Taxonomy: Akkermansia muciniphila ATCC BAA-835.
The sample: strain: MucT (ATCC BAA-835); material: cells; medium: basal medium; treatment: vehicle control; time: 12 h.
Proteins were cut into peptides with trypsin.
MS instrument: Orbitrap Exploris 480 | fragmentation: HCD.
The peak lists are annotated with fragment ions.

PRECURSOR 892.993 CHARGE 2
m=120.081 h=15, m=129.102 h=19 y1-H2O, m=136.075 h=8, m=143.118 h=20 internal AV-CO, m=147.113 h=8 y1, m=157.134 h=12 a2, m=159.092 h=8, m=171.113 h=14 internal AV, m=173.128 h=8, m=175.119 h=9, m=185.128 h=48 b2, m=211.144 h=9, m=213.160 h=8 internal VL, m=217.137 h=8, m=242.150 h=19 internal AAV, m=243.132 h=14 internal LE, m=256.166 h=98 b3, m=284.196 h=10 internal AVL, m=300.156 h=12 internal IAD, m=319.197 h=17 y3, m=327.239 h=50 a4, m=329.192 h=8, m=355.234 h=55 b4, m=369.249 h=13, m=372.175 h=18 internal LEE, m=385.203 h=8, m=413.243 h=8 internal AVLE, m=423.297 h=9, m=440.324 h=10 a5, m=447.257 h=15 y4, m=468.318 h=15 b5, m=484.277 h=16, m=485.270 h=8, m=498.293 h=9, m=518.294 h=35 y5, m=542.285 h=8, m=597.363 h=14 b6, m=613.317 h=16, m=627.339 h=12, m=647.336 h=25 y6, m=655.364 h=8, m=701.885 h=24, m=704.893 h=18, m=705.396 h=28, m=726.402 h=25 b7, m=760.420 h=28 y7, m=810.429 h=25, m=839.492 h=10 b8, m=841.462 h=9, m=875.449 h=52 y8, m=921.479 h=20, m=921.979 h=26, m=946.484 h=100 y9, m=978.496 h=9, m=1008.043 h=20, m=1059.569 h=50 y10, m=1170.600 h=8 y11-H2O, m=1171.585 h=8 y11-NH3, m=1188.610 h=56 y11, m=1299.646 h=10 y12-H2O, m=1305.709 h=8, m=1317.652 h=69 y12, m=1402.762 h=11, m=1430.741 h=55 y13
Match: LAAVLEEIADLEAQTAK (fairly high)
Explained intensity: 73%; Backbone bonds with an ion: 14 of 16; Species: Akkermansia muciniphila